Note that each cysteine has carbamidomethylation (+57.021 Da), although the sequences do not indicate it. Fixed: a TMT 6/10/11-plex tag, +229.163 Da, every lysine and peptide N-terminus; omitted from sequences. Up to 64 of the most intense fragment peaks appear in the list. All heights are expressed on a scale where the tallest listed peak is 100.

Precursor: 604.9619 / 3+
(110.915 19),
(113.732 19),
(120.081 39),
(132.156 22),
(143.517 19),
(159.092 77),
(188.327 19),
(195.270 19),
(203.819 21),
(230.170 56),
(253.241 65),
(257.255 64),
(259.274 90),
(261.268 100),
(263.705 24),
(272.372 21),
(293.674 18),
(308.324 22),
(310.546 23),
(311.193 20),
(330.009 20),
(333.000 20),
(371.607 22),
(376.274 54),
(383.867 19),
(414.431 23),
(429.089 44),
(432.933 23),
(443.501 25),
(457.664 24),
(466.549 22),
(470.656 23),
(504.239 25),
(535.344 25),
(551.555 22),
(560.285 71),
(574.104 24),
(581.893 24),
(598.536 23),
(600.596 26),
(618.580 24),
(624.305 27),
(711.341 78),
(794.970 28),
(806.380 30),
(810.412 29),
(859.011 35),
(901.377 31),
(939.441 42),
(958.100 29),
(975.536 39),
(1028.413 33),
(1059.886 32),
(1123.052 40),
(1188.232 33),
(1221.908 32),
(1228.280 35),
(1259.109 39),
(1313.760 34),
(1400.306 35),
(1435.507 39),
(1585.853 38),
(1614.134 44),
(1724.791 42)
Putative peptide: DSQWQEVSSAYGAR
Confidence: 90%
Mods: only the fixed ones
Calculated monoisotopic mass: 1811.8641 Da
Matched intensity: 17%
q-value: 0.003
Source protein: MICOS complex subunit MIC60 (MGAL_10B032260, A0A8B6F587)
Protein positions: 243-256
Organism: Mytilus galloprovincialis
Peak annotations: 624.31 y6; 711.34 y7; 810.41 y8; 939.44 y9; 560.29 b3; 159.09 imm(W); 230.17 tag ion

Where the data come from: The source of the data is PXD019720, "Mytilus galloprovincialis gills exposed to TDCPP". Source species: Mytilus galloprovincialis. Recorded for this sample: run type: fraction series; material: gills; mixed conditions: control, solvent control (acetone) and TDCPP 10 µg/L at 7 and 28 days; extract: high pH reversed-phase peptide fraction; fraction: fraction 3. Proteins were digested with trypsin. Run on LTQ Orbitrap Elite.